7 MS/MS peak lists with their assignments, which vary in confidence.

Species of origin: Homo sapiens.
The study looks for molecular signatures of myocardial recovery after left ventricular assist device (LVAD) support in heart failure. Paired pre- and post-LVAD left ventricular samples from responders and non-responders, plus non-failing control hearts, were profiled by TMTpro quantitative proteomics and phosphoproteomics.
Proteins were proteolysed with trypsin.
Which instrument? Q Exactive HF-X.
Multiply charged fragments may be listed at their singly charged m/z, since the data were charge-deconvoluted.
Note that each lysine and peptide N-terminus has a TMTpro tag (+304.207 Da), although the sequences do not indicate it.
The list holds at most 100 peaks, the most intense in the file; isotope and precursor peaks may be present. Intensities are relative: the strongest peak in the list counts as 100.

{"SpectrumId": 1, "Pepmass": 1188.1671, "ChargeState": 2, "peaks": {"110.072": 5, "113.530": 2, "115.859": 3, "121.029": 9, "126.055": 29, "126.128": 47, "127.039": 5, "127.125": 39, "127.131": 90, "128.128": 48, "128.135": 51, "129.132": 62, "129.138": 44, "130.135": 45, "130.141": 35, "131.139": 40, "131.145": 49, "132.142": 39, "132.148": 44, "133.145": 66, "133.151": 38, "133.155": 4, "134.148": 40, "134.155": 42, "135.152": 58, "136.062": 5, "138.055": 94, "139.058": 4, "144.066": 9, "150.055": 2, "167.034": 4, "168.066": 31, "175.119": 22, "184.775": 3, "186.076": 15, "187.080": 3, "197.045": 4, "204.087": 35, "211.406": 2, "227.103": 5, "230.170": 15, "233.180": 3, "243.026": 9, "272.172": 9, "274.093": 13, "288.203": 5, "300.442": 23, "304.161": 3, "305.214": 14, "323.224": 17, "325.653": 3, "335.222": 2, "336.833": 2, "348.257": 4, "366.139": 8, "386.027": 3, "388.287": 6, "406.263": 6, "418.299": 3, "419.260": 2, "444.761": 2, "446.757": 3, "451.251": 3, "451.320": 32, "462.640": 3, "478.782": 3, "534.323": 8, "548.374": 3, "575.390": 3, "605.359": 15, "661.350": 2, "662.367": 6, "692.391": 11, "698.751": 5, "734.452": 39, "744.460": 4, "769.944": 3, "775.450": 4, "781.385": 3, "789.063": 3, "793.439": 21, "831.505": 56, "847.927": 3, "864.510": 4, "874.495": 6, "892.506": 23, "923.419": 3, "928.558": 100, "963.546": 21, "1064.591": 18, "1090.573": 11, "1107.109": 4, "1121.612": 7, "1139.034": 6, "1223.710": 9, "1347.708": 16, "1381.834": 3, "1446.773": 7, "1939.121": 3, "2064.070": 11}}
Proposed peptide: TQASTVATGPEVPPPWK as its M+1 isotope [99%]
Molecular formula: C96[13C]14H174N22[15N]4O31
Bonds covered: 14 of 16
Organism: Homo sapiens
Order not fixed by the main ion series: P10-E11, P15-W16
Annotation:
| m/z | ion |
|---|---|
| 928.558 | y5 |
| 127.131 | reporter ion |
| 133.145 | reporter ion |
| 129.132 | reporter ion |
| 135.152 | reporter ion |
| 831.505 | y4 |
| 128.135 | reporter ion |
| 131.145 | reporter ion |
| 128.128 | reporter ion |
| 126.128 | reporter ion |
| 130.135 | reporter ion |
| 132.148 | reporter ion |
| 129.138 | reporter ion |
| 134.155 | reporter ion |
| 134.148 | reporter ion |
| 131.139 | reporter ion |
| 127.125 | reporter ion |
| 132.142 | reporter ion |
| 734.452 | y3 |
| 133.151 | reporter ion |
| 130.141 | reporter ion |
| 451.320 | y1 |
| 892.506 | b6 |
| 963.546 | b7 |
| 793.439 | b5 |
| 1064.591 | b8 |
| 1347.708 | b11 |
| 605.359 | b3 |
| 305.214 | tag ion |
| 692.391 | b4 |
| 534.323 | b2 |
| 1121.612 | b9 |
| 1446.773 | b12 |
| 874.495 | b6-H2O |
| 406.263 | b1 |
| 227.103 | internal PE |
| 133.155 | reporter ion |
| 864.510 | a6 |

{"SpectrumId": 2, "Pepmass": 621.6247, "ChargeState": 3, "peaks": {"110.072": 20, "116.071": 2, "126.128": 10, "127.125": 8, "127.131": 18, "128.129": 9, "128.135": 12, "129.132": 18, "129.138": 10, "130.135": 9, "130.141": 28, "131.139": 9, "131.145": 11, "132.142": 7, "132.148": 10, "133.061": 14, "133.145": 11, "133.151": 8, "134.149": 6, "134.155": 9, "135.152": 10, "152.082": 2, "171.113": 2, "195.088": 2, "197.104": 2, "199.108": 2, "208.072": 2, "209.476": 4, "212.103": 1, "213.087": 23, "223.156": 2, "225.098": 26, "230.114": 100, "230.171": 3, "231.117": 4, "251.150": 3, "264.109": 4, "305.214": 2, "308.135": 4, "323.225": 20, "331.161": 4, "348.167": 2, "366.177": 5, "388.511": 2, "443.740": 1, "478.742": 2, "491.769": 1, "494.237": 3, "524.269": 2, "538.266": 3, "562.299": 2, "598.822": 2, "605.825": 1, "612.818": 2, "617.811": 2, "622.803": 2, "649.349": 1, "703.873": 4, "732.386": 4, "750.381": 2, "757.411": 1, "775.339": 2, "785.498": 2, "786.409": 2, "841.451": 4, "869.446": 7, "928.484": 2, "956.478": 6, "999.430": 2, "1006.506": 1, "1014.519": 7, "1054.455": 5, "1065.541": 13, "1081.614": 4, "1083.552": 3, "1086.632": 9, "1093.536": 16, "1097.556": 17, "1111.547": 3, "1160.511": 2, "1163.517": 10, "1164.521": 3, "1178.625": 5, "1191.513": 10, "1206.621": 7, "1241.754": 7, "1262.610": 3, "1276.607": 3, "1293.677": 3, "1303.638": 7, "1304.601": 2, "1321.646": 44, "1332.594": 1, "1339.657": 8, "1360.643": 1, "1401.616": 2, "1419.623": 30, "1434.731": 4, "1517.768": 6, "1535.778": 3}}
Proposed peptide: SHT(ph)SEGAHLDITPN [45%] or SHTS(ph)EGAHLDITPN [30%] or S(ph)HTSEGAHLDITPN [20%]
The site of the modification is ambiguous.
Organism: Homo sapiens
Annotation for the first candidate:
| m/z | ion |
|---|---|
| 230.114 | y2 |
| 1321.646 | b10-H3PO4 |
| 1419.623 | b10 |
| 130.141 | reporter ion |
| 213.087 | y2-NH3 |
| 110.072 | immonium H |
| 129.132 | reporter ion |
| 127.131 | reporter ion |
| 1093.536 | b8-H3PO4 |
| 128.135 | reporter ion |
| 133.145 | reporter ion |
| 131.145 | reporter ion |
| 1163.517 | a8 |
| 135.152 | reporter ion |
| 129.138 | reporter ion |
| 132.148 | reporter ion |
| 1191.513 | b8 |
| 126.128 | reporter ion |
| 128.129 | reporter ion |
| 134.155 | reporter ion |
| 130.135 | reporter ion |
| 131.139 | reporter ion |
| 133.151 | reporter ion |
| 127.125 | reporter ion |
| 1206.621 | b9-H3PO4 |
| 132.142 | reporter ion |
| 956.478 | b7-H3PO4 |
| 134.149 | reporter ion |
| 366.177 | internal HLD |
| 1054.455 | b7 |
| 231.117 | y2 iso1 |
| 331.161 | y3 |
| 1434.731 | b11-H3PO4 |
| 1535.778 | b12-H3PO4 |
| 1276.607 | a9 |
| 251.150 | internal HL |
| 1164.521 | a8 iso1 |
| 1401.616 | b10-H2O |
| 478.742 | b7-H3PO4++ |
| 1304.601 | b9 |
| 223.156 | internal HL-CO |
| 199.108 | internal TP |
| 305.214 | tag ion |
| 171.113 | internal TP-CO |
| 212.103 | y2-H2O |

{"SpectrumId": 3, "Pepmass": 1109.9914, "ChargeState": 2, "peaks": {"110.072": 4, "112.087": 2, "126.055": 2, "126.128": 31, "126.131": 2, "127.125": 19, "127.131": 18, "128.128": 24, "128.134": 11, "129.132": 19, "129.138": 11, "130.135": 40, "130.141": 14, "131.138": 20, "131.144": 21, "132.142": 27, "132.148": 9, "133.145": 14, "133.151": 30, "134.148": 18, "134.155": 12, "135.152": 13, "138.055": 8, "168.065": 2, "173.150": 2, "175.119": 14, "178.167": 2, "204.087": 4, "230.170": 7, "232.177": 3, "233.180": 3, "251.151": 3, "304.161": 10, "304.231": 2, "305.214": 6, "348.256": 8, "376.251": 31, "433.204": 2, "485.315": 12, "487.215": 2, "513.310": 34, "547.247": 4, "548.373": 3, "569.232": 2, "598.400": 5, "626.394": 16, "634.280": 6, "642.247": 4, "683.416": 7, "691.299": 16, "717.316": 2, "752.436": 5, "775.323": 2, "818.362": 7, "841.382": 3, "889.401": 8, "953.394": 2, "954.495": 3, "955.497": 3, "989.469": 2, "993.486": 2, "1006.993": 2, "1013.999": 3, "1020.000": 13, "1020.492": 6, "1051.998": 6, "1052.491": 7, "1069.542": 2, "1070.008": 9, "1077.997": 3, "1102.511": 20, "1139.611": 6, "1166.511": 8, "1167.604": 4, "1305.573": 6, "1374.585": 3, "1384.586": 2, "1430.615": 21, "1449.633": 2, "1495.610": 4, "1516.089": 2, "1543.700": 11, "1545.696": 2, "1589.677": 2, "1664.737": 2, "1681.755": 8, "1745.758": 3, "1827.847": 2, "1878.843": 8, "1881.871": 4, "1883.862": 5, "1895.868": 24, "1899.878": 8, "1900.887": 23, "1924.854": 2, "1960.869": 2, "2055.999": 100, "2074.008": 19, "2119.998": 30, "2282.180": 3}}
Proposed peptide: AHLGS(ph)SDNVATM(ox)SNEER as its M+1 isotope [65%] or AHLGSS(ph)DNVATM(ox)SNEER as its M+1 isotope [30%]
The site of the modification is ambiguous.
Organism: Homo sapiens
Annotation for the first candidate:
| m/z | ion |
|---|---|
| 130.135 | reporter ion |
| 513.310 | b2 |
| 126.128 | reporter ion |
| 376.251 | b1 |
| 133.151 | reporter ion |
| 132.142 | reporter ion |
| 128.128 | reporter ion |
| 131.144 | reporter ion |
| 1102.511 | y10-CH4SO |
| 131.138 | reporter ion |
| 129.132 | reporter ion |
| 127.125 | reporter ion |
| 127.131 | reporter ion |
| 134.148 | reporter ion |
| 626.394 | b3 |
| 133.145 | reporter ion |
| 130.141 | reporter ion |
| 175.119 | y1 |
| 135.152 | reporter ion |
| 134.155 | reporter ion |
| 485.315 | a2 |
| 128.134 | reporter ion |
| 129.138 | reporter ion |
| 304.161 | y2 |
| 132.148 | reporter ion |
| 1166.511 | b8 |
| 889.401 | y8-CH4SO |
| 348.256 | a1 |
| 683.416 | b4 |
| 818.362 | y7-CH4SO |
| 305.214 | tag ion |
| 634.280 | y5 |
| 598.400 | a3 |
| 752.436 | b5-H3PO4 |
| 1167.604 | b9-H3PO4 |
| 547.247 | y4 |
| 110.072 | immonium H |
| 955.497 | b7-H3PO4 iso1 |
| 954.495 | b7-H3PO4 |
| 717.316 | y6-CH4SO |
| 126.131 | reporter ion |
| 112.087 | immonium R-NH3 |
| 433.204 | y3 |
| 953.394 | y8 |

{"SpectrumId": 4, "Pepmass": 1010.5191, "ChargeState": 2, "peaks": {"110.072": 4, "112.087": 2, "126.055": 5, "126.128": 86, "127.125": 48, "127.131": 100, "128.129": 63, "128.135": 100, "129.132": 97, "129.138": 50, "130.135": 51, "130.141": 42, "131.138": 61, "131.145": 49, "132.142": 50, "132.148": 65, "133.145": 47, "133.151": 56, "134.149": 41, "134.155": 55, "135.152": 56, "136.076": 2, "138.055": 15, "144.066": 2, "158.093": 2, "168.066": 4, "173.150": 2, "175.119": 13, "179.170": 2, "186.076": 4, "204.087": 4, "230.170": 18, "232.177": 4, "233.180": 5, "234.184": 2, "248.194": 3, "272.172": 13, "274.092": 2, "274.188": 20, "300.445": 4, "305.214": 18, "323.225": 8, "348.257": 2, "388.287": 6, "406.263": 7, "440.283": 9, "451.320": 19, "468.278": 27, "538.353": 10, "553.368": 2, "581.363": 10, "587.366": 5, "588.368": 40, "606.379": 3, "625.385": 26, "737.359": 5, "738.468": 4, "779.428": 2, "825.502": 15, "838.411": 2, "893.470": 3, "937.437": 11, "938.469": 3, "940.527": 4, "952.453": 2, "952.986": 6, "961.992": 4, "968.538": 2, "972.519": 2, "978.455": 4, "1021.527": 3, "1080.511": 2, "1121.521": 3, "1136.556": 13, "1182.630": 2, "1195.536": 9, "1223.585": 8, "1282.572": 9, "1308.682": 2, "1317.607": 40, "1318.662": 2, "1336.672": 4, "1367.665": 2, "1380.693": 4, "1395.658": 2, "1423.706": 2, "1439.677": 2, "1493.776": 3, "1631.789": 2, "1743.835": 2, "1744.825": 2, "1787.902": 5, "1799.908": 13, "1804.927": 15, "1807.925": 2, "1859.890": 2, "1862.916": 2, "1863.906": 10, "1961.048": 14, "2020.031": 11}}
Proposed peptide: unidentified

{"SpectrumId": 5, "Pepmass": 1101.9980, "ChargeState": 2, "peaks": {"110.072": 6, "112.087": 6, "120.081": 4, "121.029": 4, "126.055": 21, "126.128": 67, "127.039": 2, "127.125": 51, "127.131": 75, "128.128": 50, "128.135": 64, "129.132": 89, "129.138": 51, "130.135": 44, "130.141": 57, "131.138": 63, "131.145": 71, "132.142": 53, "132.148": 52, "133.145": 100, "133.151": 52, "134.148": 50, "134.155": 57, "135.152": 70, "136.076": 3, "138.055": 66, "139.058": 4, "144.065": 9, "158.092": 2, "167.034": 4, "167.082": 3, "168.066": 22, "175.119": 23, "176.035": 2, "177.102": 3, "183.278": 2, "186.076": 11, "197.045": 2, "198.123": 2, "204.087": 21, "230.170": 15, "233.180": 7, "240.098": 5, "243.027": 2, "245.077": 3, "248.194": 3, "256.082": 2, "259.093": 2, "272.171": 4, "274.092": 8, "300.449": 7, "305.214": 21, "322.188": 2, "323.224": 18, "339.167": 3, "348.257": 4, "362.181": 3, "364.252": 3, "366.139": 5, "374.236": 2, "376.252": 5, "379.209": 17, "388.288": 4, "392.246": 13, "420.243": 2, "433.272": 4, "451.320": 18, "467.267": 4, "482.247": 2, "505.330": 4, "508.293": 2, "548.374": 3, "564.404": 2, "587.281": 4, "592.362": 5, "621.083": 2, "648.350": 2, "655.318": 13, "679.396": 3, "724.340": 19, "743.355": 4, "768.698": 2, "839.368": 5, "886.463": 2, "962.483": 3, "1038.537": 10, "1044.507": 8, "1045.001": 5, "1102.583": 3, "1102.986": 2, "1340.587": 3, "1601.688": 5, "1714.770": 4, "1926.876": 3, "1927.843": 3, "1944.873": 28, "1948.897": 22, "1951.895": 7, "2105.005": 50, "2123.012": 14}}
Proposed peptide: SLSSSTGNVEDS(ph)FEGFR [99%]
Molecular formula: C84[13C]7H141N22[15N]2O37P
Bonds covered: 9 of 16
Organism: Homo sapiens
Order not fixed by the main ion series: S5-N8, V9-S12, F13-E14
Annotation:
| m/z | ion |
|---|---|
| 133.145 | reporter ion |
| 129.132 | reporter ion |
| 127.131 | reporter ion |
| 131.145 | reporter ion |
| 135.152 | reporter ion |
| 126.128 | reporter ion |
| 128.135 | reporter ion |
| 131.138 | reporter ion |
| 134.155 | reporter ion |
| 130.141 | reporter ion |
| 132.142 | reporter ion |
| 132.148 | reporter ion |
| 133.151 | reporter ion |
| 127.125 | reporter ion |
| 129.138 | reporter ion |
| 134.148 | reporter ion |
| 128.128 | reporter ion |
| 130.135 | reporter ion |
| 175.119 | y1 |
| 305.214 | tag ion |
| 724.340 | y6-H3PO4 |
| 379.209 | y3 |
| 392.246 | b1 |
| 655.318 | y5 |
| 1038.537 | b8 |
| 112.087 | immonium R-NH3 |
| 839.368 | y7-H3PO4 |
| 592.362 | b3 |
| 505.330 | b2 |
| 120.081 | immonium F |
| 364.252 | a1 |
| 362.181 | y3-NH3 |
| 679.396 | b4 |
| 158.092 | y1-NH3 |
| 322.188 | y2 |

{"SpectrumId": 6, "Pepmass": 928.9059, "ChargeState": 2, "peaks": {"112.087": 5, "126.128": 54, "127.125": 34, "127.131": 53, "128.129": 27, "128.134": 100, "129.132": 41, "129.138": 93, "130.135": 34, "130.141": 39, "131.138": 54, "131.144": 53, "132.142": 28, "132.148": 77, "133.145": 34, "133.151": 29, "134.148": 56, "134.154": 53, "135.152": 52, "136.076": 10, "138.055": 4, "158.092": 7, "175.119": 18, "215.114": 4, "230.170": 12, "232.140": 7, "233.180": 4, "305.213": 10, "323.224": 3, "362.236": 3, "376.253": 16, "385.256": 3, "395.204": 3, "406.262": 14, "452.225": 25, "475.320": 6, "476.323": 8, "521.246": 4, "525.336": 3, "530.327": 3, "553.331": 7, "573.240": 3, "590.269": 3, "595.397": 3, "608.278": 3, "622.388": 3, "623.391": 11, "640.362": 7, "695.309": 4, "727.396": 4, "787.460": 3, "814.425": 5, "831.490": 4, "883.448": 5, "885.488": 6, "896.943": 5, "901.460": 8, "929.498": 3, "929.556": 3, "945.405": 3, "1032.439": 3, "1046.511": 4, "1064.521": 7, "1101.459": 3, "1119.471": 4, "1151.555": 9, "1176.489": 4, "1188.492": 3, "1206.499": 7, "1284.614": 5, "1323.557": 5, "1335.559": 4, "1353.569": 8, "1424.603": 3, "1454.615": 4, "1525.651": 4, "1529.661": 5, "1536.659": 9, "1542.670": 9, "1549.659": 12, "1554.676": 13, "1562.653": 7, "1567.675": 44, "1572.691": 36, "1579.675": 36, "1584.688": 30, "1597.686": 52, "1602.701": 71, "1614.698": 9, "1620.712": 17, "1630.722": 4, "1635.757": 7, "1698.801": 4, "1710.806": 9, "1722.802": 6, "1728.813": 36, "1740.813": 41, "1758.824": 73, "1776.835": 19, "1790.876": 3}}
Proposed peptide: TFSSSSYSSS(ph)GYGR [90%] or TFSSSSYSS(ph)SGYGR [5%]
The site of the modification is ambiguous.
Molecular formula: C70[13C]7H115N18[15N]2O31P
Bonds covered: 12 of 13
Organism: Homo sapiens
Order not fixed by the main ion series: S9-S10
Annotation for the first candidate:
| m/z | ion |
|---|---|
| 128.134 | reporter ion |
| 129.138 | reporter ion |
| 132.148 | reporter ion |
| 134.148 | reporter ion |
| 126.128 | reporter ion |
| 131.138 | reporter ion |
| 131.144 | reporter ion |
| 134.154 | reporter ion |
| 127.131 | reporter ion |
| 135.152 | reporter ion |
| 129.132 | reporter ion |
| 130.141 | reporter ion |
| 130.135 | reporter ion |
| 133.145 | reporter ion |
| 127.125 | reporter ion |
| 133.151 | reporter ion |
| 132.142 | reporter ion |
| 128.129 | reporter ion |
| 452.225 | y4 |
| 175.119 | y1 |
| 406.262 | b1 |
| 136.076 | immonium Y |
| 305.213 | tag ion |
| 1151.555 | b8 |
| 1353.569 | y13-H3PO4 |
| 901.460 | b6 |
| 640.362 | b3 |
| 1206.499 | y12-H3PO4 |
| 1064.521 | b7 |
| 553.331 | b2 |
| 232.140 | y2 |
| 158.092 | y1-NH3 |
| 112.087 | immonium R-NH3 |
| 814.425 | b5 |
| 883.448 | b6-H2O |
| 1119.471 | y11-H3PO4 |
| 1046.511 | b7-H2O |
| 215.114 | y2-NH3 |
| 521.246 | y5-H3PO4 |
| 695.309 | y7-H3PO4 |
| 727.396 | b4 |
| 945.405 | y9-H3PO4 |
| 395.204 | y3 |
| 1032.439 | y10-H3PO4 |
| 525.336 | a2 |
| 608.278 | y6-H3PO4 |

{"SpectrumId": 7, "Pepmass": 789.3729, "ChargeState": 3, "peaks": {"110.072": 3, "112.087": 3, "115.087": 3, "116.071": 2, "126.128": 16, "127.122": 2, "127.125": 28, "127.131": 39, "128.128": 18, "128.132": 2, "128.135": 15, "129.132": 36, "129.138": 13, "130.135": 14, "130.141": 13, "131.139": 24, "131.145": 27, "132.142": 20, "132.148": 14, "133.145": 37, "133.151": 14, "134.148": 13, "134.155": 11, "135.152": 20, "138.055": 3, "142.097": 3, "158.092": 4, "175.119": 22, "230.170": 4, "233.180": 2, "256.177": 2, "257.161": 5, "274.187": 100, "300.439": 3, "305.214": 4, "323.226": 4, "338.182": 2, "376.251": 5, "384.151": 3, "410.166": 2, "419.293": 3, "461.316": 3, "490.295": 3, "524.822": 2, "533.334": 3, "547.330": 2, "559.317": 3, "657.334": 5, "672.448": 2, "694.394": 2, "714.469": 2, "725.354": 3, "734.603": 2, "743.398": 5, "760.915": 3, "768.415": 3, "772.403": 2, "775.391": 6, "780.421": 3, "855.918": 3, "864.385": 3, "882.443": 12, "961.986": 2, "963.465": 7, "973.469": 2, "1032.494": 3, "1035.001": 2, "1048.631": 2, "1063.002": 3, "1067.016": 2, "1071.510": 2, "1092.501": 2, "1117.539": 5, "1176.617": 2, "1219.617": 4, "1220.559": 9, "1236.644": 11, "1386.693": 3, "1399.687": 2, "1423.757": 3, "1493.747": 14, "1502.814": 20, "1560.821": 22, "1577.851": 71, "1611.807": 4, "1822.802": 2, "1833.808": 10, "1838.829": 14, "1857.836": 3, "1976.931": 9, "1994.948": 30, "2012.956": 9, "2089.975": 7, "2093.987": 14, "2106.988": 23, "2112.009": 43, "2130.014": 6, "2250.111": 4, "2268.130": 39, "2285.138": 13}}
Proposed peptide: ANS(ph)TDQEPTRPQPGGGDVR [70%] or ANST(ph)DQEPTRPQPGGGDVR [25%]
The site of the modification is ambiguous.
Organism: Homo sapiens
Annotation for the first candidate:
| m/z | ion |
|---|---|
| 274.187 | y2 |
| 127.131 | reporter ion |
| 133.145 | reporter ion |
| 129.132 | reporter ion |
| 1994.948 | b17-H3PO4 |
| 127.125 | reporter ion |
| 131.145 | reporter ion |
| 131.139 | reporter ion |
| 175.119 | y1 |
| 135.152 | reporter ion |
| 132.142 | reporter ion |
| 128.128 | reporter ion |
| 126.128 | reporter ion |
| 128.135 | reporter ion |
| 1493.747 | y14 |
| 132.148 | reporter ion |
| 130.135 | reporter ion |
| 133.151 | reporter ion |
| 134.148 | reporter ion |
| 129.138 | reporter ion |
| 130.141 | reporter ion |
| 882.443 | y9 |
| 1236.644 | y12 |
| 134.155 | reporter ion |
| 775.391 | b5-H3PO4 |
| 657.334 | y7 |
| 257.161 | y2-NH3 |
| 376.251 | b1 |
| 1219.617 | y12-NH3 |
| 305.214 | tag ion |
| 1611.807 | b12-H3PO4 |
| 158.092 | y1-NH3 |
| 490.295 | b2 |
| 384.151 | internal PGGGD |
| 1386.693 | b10-H3PO4 |
| 559.317 | b3-H3PO4 |
| 112.087 | immonium R-NH3 |
| 1032.494 | b7-H3PO4 |
| 127.122 | reporter ion |
| 256.177 | y2-H2O |
| 128.132 | reporter ion |